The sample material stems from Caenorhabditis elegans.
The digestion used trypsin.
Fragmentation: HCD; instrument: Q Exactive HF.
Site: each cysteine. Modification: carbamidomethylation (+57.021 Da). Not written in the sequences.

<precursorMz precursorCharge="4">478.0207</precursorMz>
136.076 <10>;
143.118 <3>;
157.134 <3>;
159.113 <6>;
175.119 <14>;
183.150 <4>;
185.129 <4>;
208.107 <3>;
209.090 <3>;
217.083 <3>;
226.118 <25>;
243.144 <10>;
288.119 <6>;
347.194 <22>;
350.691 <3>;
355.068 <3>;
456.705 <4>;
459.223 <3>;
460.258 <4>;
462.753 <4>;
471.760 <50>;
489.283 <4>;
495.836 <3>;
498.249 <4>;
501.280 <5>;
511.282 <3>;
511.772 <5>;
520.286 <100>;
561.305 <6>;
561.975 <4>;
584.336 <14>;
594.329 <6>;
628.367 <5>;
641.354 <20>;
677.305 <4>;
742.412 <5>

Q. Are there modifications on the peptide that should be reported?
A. The answer is no.

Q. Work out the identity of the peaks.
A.
| m/z | ion |
|---|---|
| 175.119 | y1 |
| 501.280 | y5 |
| 471.760 | y9++ |
| 520.286 | y10++ |
| 347.194 | y10+++ |
| 584.336 | y11++ |
| 641.354 | y12++ |
| 489.283 | y14+++ |
| 561.305 | y16+++ |
| 594.329 | y17+++ |
| 628.367 | b6 |
| 742.412 | b7 |
| 462.753 | y9-H2O++ |
| 511.282 | y10-H2O++ |
| 511.772 | y10-NH3++ |
| 157.134 | int(AL-CO) |
| 185.129 | int(AL) |
| 217.083 | int(TD) |
| 243.144 | int(NK) |
| 288.119 | int(TDA) |

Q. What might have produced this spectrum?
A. KVTDALNKPPTSRPAASR 99%

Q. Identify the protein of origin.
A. Proteasomal ubiquitin receptor ADRM1 homolog (rpn-13, Q09289), residues 123 to 140.